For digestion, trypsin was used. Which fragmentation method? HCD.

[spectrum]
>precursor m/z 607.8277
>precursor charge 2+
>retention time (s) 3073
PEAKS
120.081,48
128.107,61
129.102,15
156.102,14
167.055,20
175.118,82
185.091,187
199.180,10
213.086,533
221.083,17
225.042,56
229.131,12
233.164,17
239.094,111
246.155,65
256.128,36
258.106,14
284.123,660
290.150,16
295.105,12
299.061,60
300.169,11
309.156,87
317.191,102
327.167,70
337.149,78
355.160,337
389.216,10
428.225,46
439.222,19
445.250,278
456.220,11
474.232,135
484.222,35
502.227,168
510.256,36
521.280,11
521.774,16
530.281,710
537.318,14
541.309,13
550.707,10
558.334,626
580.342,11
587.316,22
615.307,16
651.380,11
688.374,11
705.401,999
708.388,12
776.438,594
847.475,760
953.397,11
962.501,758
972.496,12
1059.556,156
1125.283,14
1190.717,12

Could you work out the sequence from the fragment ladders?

A neutral mass of 1213.641 Da follows from the precursor at m/z 607.8277 with charge 2+.

y series, reading in from the C-terminus, initial value water plus a proton (19.018):
y1 175.118: +156.100 = R
y2 246.155: +71.037 = A
y3 317.191: +71.036 = A
y4 445.250: +128.059 = Q
y5 558.334: +113.084 = L/I
y6 705.401: +147.067 = F
y7 776.438: +71.037 = A
y8 847.475: +71.037 = A
y9 962.501: +115.026 = D
y10 1059.556: +97.055 = P
Step from the final y ion to the whole peptide (MH+): 155.09 = L/I with the terminal +42.01

The b-ion series, read from the N-terminus, with a start of 1.007 (one proton):
b1 156.102: +155.095 = L/I with the terminal +42.01
b ion 510.256: +354.154 = residues not identified by this step

The sequence assigned to this spectrum is (+42.01)-IPDAAFIQAAR, and its computed mass is 1213.646 Da. Telling L from I takes more than these masses.

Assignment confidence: 99%
Peak identities: 120.081 [imm(F)], 128.107 [a1], 156.102 [b1], 175.118 [y1], 185.091 [int PD-CO], 213.086 [int PD], 229.131 [y2-NH3], 246.155 [y2], 258.106 [int DAA], 284.123 [int PDA], 290.150 [int AAF], 300.169 [y3-NH3], 317.191 [y3], 355.160 [int PDAA], 389.216 [int FIQ], 428.225 [y4-NH3], 445.250 [y4], 502.227 [int PDAAF], 510.256 [b5], 521.280 [y10-H2O++], 530.281 [y10++], 541.309 [y5-NH3], 558.334 [y5], 688.374 [y6-NH3], 705.401 [y6], 776.438 [y7], 847.475 [y8], 962.501 [y9], 1059.556 [y10]